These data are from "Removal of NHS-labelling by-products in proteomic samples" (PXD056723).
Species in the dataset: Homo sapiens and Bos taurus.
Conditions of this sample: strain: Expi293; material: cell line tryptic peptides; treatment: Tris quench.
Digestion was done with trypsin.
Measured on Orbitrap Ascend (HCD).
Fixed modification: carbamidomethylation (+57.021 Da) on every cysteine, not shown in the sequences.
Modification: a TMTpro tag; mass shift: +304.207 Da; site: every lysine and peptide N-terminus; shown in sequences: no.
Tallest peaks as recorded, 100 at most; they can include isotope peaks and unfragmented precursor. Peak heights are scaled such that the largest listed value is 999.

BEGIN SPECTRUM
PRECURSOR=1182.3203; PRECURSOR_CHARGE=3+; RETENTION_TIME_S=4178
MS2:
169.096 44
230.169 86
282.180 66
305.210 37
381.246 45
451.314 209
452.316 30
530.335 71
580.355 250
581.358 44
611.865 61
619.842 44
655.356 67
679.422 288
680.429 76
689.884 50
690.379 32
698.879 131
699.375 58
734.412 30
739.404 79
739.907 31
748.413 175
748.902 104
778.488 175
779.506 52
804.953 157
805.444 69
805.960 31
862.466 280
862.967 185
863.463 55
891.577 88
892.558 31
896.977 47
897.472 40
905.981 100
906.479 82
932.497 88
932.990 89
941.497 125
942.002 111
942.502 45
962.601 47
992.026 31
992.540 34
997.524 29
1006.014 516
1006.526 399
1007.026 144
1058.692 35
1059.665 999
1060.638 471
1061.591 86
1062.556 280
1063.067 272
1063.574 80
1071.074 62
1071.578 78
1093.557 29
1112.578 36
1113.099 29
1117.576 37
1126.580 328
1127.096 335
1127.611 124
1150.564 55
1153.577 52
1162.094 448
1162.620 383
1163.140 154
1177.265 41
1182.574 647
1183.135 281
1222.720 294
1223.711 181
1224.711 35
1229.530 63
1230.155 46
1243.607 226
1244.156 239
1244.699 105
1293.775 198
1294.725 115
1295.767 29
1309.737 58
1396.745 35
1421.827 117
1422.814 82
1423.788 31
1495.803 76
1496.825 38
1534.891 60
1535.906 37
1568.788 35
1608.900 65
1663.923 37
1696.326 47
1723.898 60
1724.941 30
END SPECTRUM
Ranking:
  KEEENASVIDSAELQAYPALVVEK (secure)
Modifications: only the fixed ones | Elemental formula: C139[13C]21H261N31[15N]6O51 | Monoisotopic mass: 3543.9494 Da | Precursor error: -2.9 ppm
Peaks accounted for: y1 (451.314) | y2 (580.355) | y3 (679.422) | y4 (778.488) | y5 (891.577) | y6 (962.601) | y7 (1059.665) | y7(2+) (530.335) | y8 (1222.720) | y8(2+) (611.865) | y9 (1293.775) | y10 (1421.827) | y11 (1534.891) | y12 (1663.923) | b5(2+) (619.842) | b6 (1309.737) | b6(2+) (655.356) | b7 (1396.745) | b7(2+) (698.879) | b8 (1495.803) | b8(2+) (748.413) | b9 (1608.900) | b9(2+) (804.953) | b10 (1723.898) | b10(2+) (862.466) | b11(2+) (905.981) | b12(2+) (941.497) | b13(2+) (1006.014) | b14(2+) (1062.556) | b15(2+) (1126.580) | b16(2+) (1162.094) | y4-17(2+) (381.246) | b7-18(2+) (689.884) | b8-18(2+) (739.404) | b11-18(2+) (896.977) | b12-18(2+) (932.497) | b15-18(2+) (1117.576) | b16-17(2+) (1153.577) | int(PA) (169.096) | int(PAL) (282.180) | whole tag (305.210) | y1 iso1 (452.316) | y2 iso1 (581.358) | y3 iso1 (680.429) | b7(2+) iso1 (699.375) | b8-18(2+) iso1 (739.907) | b10(2+) iso1 (862.967) | b10(2+) iso2 (863.463) | b11-18(2+) iso1 (897.472) | b11(2+) iso1 (906.479) | b12(2+) iso1 (942.002) | b12(2+) iso2 (942.502) | y11 iso1 (1535.906)